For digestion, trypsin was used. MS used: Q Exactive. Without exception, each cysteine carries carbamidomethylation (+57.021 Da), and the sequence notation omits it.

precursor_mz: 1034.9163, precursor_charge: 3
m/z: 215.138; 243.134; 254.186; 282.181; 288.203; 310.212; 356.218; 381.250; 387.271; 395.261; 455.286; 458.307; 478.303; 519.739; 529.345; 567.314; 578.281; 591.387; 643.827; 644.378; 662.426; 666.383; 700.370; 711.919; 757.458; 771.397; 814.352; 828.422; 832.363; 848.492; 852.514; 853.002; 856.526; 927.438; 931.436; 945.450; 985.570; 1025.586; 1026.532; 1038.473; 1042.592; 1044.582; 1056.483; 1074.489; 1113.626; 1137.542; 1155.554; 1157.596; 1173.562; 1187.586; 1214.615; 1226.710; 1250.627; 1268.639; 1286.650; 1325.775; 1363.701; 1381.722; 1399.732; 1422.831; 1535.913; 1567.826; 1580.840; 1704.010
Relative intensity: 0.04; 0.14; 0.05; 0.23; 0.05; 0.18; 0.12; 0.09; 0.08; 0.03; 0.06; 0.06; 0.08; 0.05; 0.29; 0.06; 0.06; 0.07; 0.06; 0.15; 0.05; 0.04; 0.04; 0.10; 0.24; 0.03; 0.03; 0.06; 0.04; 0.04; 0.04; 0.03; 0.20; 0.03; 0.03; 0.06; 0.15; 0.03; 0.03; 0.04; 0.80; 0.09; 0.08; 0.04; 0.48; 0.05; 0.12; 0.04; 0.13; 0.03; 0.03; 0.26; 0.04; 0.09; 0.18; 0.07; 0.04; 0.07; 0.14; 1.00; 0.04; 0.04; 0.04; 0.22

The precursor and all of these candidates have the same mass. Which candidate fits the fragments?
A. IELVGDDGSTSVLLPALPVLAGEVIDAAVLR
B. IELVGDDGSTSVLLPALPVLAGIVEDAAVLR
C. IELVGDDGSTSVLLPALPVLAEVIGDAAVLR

A
Totals of matched b and y ions: 25 for A, 23 for B and 22 for C.

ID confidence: 99%
Fragment ions: 288.203 (y2) | 387.271 (y3) | 458.307 (y4) | 529.345 (y5) | 644.378 (y6) | 757.458 (y7) | 856.526 (y8) | 985.570 (y9) | 1042.592 (y10) | 1113.626 (y11) | 1226.710 (y12) | 1325.775 (y13) | 1422.831 (y14) | 711.919 (y14(2+)) | 1535.913 (y15) | 1704.010 (y17) | 852.514 (y17(2+)) | 243.134 (b2) | 356.218 (b3) | 455.286 (b4) | 1074.489 (b11) | 1173.562 (b12) | 1286.650 (b13) | 1399.732 (b14) | 1567.826 (b16) | 1056.483 (b11-18) | 1155.554 (b12-18) | 1268.639 (b13-18) | 1381.722 (b14-18) | 215.138 (a2) | 282.181 (internal LPA) | 310.212 (internal LPV) | 381.250 (internal ALPV) | 478.303 (internal PALPV) | 567.314 (internal PVLAGE) | 591.387 (internal PALPVL)